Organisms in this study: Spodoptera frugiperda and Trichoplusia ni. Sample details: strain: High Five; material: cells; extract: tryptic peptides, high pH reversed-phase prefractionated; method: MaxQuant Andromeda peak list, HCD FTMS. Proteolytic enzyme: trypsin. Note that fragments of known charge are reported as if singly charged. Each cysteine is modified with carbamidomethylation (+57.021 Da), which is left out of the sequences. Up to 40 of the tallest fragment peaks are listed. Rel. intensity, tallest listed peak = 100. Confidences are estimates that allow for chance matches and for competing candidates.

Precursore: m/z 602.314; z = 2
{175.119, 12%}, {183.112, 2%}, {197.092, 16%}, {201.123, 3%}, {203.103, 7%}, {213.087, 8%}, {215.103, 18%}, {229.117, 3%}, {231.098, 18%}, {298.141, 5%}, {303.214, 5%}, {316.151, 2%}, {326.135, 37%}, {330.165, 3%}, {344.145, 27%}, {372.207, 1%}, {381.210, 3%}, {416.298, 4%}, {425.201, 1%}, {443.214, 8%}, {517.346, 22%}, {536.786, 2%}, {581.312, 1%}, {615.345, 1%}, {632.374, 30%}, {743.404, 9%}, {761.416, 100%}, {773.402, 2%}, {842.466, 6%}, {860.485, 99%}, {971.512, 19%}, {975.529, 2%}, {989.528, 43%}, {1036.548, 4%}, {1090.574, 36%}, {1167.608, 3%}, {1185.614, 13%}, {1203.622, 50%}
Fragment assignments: 175.119 -> y1, 303.214 -> y2, 416.298 -> y3, 517.346 -> y4, 632.374 -> y5, 761.416 -> y6, 381.210 -> y6²⁺, 860.485 -> y7, 989.528 -> y8, 1090.574 -> y9, 215.103 -> b2, 344.145 -> b3, 443.214 -> b4, 615.345 -> y5-NH3, 743.404 -> y6-H2O, 372.207 -> y6-H2O²⁺, 842.466 -> y7-H2O, 971.512 -> y8-H2O, 536.786 -> y9-H2O²⁺, 197.092 -> b2-H2O, 326.135 -> b3-H2O, 425.201 -> b4-H2O, 316.151 -> a3, 1203.622 -> parent, 201.123 -> EV-CO internal, 203.103 -> TE-CO internal, 213.087 -> TE-H2O internal, 229.117 -> EV internal, 231.098 -> TE internal, 330.165 -> TEV internal
Possible peptides:
  (+42.01)-ATEVEDTIKR | 99%
Modifications: acetylation on the N-terminus; Chemical formula: C50H86N14O20; Theoretical neutral mass: 1202.6143 Da; Bonds covered: 9 of 9; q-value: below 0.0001; Stretches of unproven order: none